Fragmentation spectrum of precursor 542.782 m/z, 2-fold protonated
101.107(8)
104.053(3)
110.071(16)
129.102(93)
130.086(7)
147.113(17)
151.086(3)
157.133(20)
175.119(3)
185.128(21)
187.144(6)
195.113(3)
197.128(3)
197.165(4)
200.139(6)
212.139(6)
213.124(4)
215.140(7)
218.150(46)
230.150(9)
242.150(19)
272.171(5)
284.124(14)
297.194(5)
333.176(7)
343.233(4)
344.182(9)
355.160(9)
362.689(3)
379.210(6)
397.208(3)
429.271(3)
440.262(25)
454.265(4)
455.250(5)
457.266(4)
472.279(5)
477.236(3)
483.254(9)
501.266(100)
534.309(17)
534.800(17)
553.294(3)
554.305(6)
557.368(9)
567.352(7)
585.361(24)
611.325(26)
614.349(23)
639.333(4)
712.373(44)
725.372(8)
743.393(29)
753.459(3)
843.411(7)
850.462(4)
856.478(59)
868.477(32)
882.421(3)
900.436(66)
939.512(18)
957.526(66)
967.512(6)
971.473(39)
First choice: IAGMTGNPAPR
Match confidence: 99%
Not ruled out: none
Mods: none
Calculated monoisotopic mass: 1083.5495 Da
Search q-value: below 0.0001
From protein: Nicotinate-nucleotide--dimethylbenzimidazole phosphoribosyltransferase (cobT, B2UM55)
Protein positions: 41-51
Neutral mass: 1083.549 Da
Order not shown by the fragments: P8-A9
Peak assignments: 104.053 is immonium M | 157.133 is a2 | 175.119 is y1 | 185.128 is b2 | 242.150 is b3 | 272.171 is y2 | 440.262 is y4 | 477.236 is y10-H2O++ | 554.305 is y5 | 611.325 is y6 | 712.373 is y7 | 843.411 is y8 | 882.421 is y9-H2O | 900.436 is y9 | 971.473 is y10
Looks chimeric with: KTLEIPADAK, charge 2, m/z 543.31; its peaks: 147.113 is y1 | 218.150 is y2 | 230.150 is b2 | 333.176 is y3 | 343.233 is b3 | 472.279 is b4 | 501.266 is y5 | 585.361 is b5 | 614.349 is y6 | 743.393 is y7 | 856.478 is y8 | 868.477 is b8 | 939.512 is b9 | 957.526 is y9

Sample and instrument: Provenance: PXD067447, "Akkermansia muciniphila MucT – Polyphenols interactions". Sample origin: Akkermansia muciniphila ATCC BAA-835. Conditions of this sample: strain: MucT (ATCC BAA-835); material: cells; medium: basal medium; treatment: vehicle control; time: 12 h. The proteins had been digested by trypsin. MS/MS on Orbitrap Exploris 480, fragmentation by HCD.